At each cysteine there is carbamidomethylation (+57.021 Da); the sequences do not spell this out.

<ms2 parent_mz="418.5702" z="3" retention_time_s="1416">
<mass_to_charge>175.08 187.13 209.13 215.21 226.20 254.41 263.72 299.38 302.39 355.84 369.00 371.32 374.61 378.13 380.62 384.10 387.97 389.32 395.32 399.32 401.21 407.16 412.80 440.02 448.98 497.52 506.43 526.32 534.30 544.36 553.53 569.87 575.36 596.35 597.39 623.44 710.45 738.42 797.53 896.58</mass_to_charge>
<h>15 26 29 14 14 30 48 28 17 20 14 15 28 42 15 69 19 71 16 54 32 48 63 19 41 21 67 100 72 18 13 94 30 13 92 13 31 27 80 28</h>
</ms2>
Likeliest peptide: NKDVSLAHTLR (prob. 0.99)
Monoisotopic mass: 1252.6888 Da
Intensity explained: 58%
Bond coverage: 9 of 10
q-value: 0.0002
Neutral mass: 1252.689 Da
Matched peaks: y1+ +R (175.08); y3+ +TL (389.32); y4+ +H (526.32); y5+ +A (597.39); y5++ (299.38); y6+ +L (710.45); y7+ +S (797.53); y7++ (399.32); y8+ +V (896.58); y8++ (448.98); y9++ +D (506.43); y10+++ +K (380.62); b5+ (544.36); y3-H2O+ (371.32); y8-H2O++ (440.02); y9-H2O++ (497.52); b2-NH3+ (226.20); a2+ (215.21); y4++ or b5-H2O++ (263.72); y6++ or b7-H2O++ (355.84); parent-H2O+++ (412.80)

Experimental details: Sample details: run type: fraction series; organism: Candidatus Nanohaloarchaeum antarcticus with Halorubrum lacusprofundi (enrichment co-culture); material: cells (whole cell protein extract); extract: SDS-PAGE gel slice, in-gel trypsin digest; fraction: gel slice 95-175 kDa. Digestion: trypsin. Instrument of acquisition: Orbitrap Fusion Lumos. The fragment scans are low resolution (about ±0.5 m/z).